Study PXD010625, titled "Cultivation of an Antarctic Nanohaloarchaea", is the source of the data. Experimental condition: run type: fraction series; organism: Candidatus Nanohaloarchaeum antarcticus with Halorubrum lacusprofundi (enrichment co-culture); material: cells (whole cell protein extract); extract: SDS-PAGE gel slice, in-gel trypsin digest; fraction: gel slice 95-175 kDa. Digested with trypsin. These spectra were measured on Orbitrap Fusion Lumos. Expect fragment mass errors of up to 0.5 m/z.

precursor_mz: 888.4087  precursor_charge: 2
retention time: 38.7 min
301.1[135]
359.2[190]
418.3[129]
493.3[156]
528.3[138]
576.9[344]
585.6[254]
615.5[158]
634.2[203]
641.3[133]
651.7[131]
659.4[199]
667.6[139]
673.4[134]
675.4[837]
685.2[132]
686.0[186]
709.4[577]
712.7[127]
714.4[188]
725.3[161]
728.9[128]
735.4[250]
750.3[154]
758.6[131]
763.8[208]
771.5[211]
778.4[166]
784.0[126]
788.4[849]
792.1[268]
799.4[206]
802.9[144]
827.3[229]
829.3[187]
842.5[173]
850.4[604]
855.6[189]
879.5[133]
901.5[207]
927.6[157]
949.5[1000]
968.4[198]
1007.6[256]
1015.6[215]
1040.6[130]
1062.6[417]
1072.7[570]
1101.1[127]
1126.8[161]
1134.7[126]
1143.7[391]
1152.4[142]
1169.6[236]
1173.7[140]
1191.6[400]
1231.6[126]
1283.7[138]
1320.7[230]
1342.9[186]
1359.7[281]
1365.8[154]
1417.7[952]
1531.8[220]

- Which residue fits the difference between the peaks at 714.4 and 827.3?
  Taking the difference yields 112.9, in agreement with leucine or isoleucine (L/I), residue mass 113.1.

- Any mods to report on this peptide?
  Reportable modification: yes; carbamidomethylation on C13.

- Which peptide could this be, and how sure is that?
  {"SGVDPEEIVDELC[Carbamidomethyl]GTR": "99%"}

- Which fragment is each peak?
  493.3 y4+, 735.4 y6+ +EL, 850.4 y7+ +D, 949.5 y8+ +V, 1062.6 y9+ +I, 1191.6 y10+ +E, 1320.7 y11+ +E, 1417.7 y12+ +P, 709.4 y12++, 359.2 b4+, 714.4 b7+ +PEE, 827.3 b8+ +I, 1283.7 b12+, 879.5 parent-H2O++

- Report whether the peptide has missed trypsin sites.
  None present.